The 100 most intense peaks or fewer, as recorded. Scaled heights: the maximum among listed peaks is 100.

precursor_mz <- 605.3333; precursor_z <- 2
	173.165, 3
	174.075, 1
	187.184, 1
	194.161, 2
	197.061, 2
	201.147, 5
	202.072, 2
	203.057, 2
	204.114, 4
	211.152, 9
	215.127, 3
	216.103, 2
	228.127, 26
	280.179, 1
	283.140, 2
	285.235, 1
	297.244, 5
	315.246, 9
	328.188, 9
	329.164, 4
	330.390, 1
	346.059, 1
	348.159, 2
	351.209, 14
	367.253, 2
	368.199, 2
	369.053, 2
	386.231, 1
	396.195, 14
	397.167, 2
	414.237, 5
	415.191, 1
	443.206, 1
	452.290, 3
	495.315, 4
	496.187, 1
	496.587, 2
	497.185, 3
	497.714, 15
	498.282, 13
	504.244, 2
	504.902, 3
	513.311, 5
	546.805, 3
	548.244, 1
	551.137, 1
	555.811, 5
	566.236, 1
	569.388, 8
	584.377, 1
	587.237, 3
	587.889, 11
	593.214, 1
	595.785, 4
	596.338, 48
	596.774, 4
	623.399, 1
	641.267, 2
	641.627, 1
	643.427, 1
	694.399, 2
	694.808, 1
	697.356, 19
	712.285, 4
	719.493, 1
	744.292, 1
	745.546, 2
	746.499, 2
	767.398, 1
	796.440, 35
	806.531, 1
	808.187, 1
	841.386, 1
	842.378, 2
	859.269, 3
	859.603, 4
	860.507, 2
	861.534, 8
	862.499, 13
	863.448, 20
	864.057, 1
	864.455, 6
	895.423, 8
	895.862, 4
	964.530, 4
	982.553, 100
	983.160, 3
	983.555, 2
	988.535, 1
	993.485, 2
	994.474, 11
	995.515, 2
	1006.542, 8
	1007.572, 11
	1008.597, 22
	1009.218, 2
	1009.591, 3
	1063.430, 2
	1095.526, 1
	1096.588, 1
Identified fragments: 216.103 [int QS], 228.127 [b(2)], 351.209 [y(3)], 414.237 [b(4)], 495.315 [b(5)-18], 498.282 [y(4)], 513.311 [b(5)], 546.805 [y(10)-18(2+)], 555.811 [y(10)(2+)], 596.338 [precursor-18(2+)], 694.399 [b(7)-18], 697.356 [y(6)], 796.440 [y(7)], 964.530 [y(9)-18], 982.553 [y(9)], 983.555 [y(9) M+1], 988.535 [b(9)-18], 1006.542 [b(9)]
Best candidate: VQSVVQAFFGK (99%)
Molecular formula: C57H88N14O15
Theoretical neutral mass: 1208.6554 Da
Explained intensity: 49%
Cleavages seen: 7 of 10
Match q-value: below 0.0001
From protein: Uncharacterized protein (AB1Y20_008912, A0AB34K312)
Residues: 382-392
Precursor neutral mass: 1208.652 Da

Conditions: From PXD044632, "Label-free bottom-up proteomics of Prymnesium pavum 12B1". Sample origin: Prymnesium parvum. Sample conditions: strain: 12B1; material: lyophilized cell pellet; extract: tryptic peptides (urea/SDS lysate). Cleavage enzyme: trypsin. The spectra come from Orbitrap Fusion, and fragmentation was by CID.